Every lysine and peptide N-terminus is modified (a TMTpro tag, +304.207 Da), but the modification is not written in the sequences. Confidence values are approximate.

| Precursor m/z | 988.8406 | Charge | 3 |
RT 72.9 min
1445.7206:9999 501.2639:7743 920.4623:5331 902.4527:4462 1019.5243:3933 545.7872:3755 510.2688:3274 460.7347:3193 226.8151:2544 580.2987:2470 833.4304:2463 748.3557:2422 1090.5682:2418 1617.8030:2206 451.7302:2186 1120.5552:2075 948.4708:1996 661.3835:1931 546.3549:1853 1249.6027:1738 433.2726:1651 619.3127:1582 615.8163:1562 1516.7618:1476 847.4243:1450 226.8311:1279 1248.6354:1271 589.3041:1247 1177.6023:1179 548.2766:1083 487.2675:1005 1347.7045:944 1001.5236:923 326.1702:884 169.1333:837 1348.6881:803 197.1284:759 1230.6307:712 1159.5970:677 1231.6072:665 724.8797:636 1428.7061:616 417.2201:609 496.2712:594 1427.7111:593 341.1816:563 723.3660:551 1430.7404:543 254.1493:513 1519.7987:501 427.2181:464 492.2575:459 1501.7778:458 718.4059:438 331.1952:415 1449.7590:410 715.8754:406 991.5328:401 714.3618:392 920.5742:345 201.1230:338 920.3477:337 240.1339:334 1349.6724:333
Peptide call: QIDGDSVASAVTAPVETATVEAGTNTR
Estimated probability: 99%
Mods: only the fixed ones
Bonds covered: 20 of 26
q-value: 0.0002
Neutral mass: 2963.500 Da
Marked peaks: y(5) (548.2766), y(6) +A (619.3127), y(7) +E (748.3557), y(8) +V (847.4243), y(9) +T (948.4708), y(11) +TA (1120.5552), y(12) +E (1249.6027), y(14) +PV (1445.7206), y(14)(2+) (723.3660), y(15) +A (1516.7618), y(16) +T (1617.8030), b(1) +Q (433.2726), b(2) +I (546.3549), b(3) +D (661.3835), b(4) +G (718.4059), b(5) +D (833.4304), b(6) +S (920.4623), b(7) +V (1019.5243), b(8) +A (1090.5682), b(9) +S (1177.6023), b(10) +A (1248.6354), b(11) +V (1347.7045), b(13) +TA (1519.7987), y(14)-18 (1427.7111), y(14)-17 (1428.7061), y(14)-18(2+) (714.3618), b(6)-18 (902.4527), b(7)-18 (1001.5236), b(9)-18 (1159.5970), b(10)-18 (1230.6307), b(10)-17 (1231.6072), b(12)-18 (1430.7404), b(13)-18 (1501.7778), a(7) (991.5328), internal PV-28 (169.1333), internal PV (197.1284), internal VT (201.1230), internal PVE (326.1702), internal PVET (427.2181)

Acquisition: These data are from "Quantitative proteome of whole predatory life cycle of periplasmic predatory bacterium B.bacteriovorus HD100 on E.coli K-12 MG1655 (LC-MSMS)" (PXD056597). Organism: Bdellovibrio bacteriovorus HD100. The study measures the proteome of the predatory bacterium Bdellovibrio bacteriovorus HD100 across its whole predatory life cycle on Escherichia coli K-12 MG1655 prey, sampling from 15 min to 7 h after mixing, plus attack-phase predator and prey-only controls. Each biological replicate (five in total) was TMTpro 18-plex labelled with a pooled reference, then fractionated at high pH before LC-MS/MS. Proteolysis was carried out with trypsin. The instrument in this experiment was Orbitrap Fusion Lumos.